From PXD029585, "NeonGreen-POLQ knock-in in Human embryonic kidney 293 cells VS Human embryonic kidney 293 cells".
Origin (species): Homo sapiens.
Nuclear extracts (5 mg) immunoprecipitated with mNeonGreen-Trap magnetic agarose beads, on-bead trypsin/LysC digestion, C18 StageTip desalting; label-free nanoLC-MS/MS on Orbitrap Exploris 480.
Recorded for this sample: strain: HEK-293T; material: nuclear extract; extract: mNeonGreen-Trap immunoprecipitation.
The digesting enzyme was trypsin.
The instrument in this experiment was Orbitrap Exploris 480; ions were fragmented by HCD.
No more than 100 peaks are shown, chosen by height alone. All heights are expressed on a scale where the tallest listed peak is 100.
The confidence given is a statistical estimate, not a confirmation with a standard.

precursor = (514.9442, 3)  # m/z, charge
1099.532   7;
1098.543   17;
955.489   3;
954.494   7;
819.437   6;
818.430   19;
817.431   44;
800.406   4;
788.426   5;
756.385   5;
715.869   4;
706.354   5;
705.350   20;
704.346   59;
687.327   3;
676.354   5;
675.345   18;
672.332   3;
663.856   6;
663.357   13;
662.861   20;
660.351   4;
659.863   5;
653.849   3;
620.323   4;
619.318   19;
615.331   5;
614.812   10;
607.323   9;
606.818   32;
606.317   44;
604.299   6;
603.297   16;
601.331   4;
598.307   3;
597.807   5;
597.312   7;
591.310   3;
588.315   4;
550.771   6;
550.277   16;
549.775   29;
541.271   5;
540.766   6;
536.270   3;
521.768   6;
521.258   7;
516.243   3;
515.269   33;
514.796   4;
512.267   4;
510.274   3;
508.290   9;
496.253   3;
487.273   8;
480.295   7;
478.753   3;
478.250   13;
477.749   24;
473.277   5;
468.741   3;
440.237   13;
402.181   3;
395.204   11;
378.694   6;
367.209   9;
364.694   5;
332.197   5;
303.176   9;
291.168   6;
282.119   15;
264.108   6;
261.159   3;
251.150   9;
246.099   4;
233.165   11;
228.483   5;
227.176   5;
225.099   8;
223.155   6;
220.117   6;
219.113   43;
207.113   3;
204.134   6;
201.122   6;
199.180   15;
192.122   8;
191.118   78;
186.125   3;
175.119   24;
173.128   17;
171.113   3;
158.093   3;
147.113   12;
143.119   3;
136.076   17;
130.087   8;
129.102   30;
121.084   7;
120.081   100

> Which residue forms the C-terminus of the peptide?
It is arginine (R).

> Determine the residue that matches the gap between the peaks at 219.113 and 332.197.
The gap amounts to 113.084; the matching residue is leucine or isoleucine (L/I) at residue mass 113.084.

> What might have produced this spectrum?
AFILGSHLTYHQR
Estimated confidence: confident

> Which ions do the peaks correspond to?
120.08 imm F
121.08 imm F iso1
136.08 imm Y
143.12 int(LG-CO)
158.09 y1-NH3
171.11 int(LG)
175.12 y1
191.12 a2
192.12 a2 iso1
199.18 int(IL-CO)
219.11 b2
220.12 b2 iso1
223.16 int(HL-CO)
225.10 int(SH)
227.18 int(IL)
233.17 int(FI-CO)
251.15 int(HL)
261.16 int(FI)
264.11 int(GSH-H2O)
282.12 int(GSH)
303.18 y2
332.20 b3
395.20 int(LGSH)
440.24 y3
468.74 y7-H2O²⁺
477.75 y7²⁺
478.25 y7²⁺ iso1
478.75 y7²⁺ iso2
540.77 y9-H2O²⁺
541.27 y9-H2O²⁺ iso1
549.78 y9²⁺
550.28 y9²⁺ iso1
597.31 y10-H2O²⁺
603.30 y4
604.30 y4 iso1
606.32 y10²⁺
606.82 y10²⁺ iso1
607.32 y10²⁺ iso2
653.85 y11-H2O²⁺
662.86 y11²⁺
663.36 y11²⁺ iso1
663.86 y11²⁺ iso2
687.33 y5-NH3
704.35 y5
705.35 y5 iso1
706.35 y5 iso2
800.41 y6-NH3
817.43 y6
818.43 y6 iso1
819.44 y6 iso2
954.49 y7
955.49 y7 iso1
1098.54 y9

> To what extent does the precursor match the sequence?
The calculated m/z equals 514.9440; accordingly, the error equals +0.3 ppm.

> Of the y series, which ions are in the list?
y1, y2, y3, y4, y5, y6, y7, y9, y10 and y11.